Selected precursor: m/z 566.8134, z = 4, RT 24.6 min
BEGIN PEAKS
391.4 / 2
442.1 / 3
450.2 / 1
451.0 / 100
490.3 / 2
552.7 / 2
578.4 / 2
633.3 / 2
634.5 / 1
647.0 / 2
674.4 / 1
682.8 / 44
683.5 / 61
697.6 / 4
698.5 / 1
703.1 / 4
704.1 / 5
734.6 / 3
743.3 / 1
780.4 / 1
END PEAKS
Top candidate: [+229.1629]-MSQGFPSERDPSALK[+229.1629]R
Conf.: fairly high, 90%
Modified residues: a TMT 6/10/11-plex tag on the N-terminus and a TMT 6/10/11-plex tag on K15
Formula: C92[13C]8H164N26[15N]2O29S
Precursor error: +4.2 ppm
Share of listed intensity explained: 61%
Cleavages seen: 2 of 15
Protein match: Eukaryotic translation initiation factor 4 gamma 3 (Eif4g3, Q80XI3)
Species: Mus musculus
Residues whose order the peaks leave open: M1-D10, P11-K15
Peaks accounted for:
| m/z | ion |
|---|---|
| 451.0 | y6++ |
| 682.8 | b10++ |
| 697.6 | b15+++ |

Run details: The sample originates from Mus musculus. Tissue homogenized with TCEP and iodoacetamide or NEM alkylation, LysC/trypsin digestion, C18 SPE; nanoLC C18 180 min gradient, data-dependent MS/MS on Orbitrap (Fusion/Velos), some experiments with TMT SPS-MS3 quantitation. Proteins were proteolysed with trypsin. Acquisition: CID on LTQ Orbitrap Velos. Fragment tolerance: 0.5 m/z.